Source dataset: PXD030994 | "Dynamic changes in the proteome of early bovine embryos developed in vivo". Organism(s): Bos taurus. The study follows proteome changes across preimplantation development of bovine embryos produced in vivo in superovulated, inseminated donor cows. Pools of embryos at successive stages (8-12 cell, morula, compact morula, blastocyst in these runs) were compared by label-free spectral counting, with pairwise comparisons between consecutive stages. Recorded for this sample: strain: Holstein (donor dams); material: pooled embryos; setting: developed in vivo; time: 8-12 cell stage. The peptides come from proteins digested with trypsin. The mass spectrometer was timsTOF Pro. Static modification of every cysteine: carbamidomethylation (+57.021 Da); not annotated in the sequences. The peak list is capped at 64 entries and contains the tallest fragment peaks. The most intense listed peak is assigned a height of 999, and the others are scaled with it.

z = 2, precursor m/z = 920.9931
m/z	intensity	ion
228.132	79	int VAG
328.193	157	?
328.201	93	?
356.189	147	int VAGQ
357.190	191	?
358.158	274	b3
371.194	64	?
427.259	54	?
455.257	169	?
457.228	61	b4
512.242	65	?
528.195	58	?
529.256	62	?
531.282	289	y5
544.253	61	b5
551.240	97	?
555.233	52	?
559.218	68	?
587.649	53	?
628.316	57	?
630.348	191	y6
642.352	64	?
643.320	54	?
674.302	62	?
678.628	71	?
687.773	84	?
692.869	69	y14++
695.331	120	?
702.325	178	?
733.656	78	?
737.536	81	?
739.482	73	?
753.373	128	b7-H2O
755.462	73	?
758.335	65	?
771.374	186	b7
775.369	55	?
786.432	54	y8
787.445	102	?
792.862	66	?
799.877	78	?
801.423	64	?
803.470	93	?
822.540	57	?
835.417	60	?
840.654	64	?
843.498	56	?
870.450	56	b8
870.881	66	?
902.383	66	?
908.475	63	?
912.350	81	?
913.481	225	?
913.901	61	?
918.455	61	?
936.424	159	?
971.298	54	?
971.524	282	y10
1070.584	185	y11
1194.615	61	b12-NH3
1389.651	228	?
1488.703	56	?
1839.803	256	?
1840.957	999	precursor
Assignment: LEDVSQVVGQGVVAGQQK, good, 90%
Calculated monoisotopic mass: 1839.9690 Da | Backbone bonds with an ion: 8 of 17 | Organism: Bos taurus | Precursor neutral mass: 1839.972 Da | Residues the ladder does not order: L1-D3, Q6-V7, G9-Q10, G11-V12, A14-K18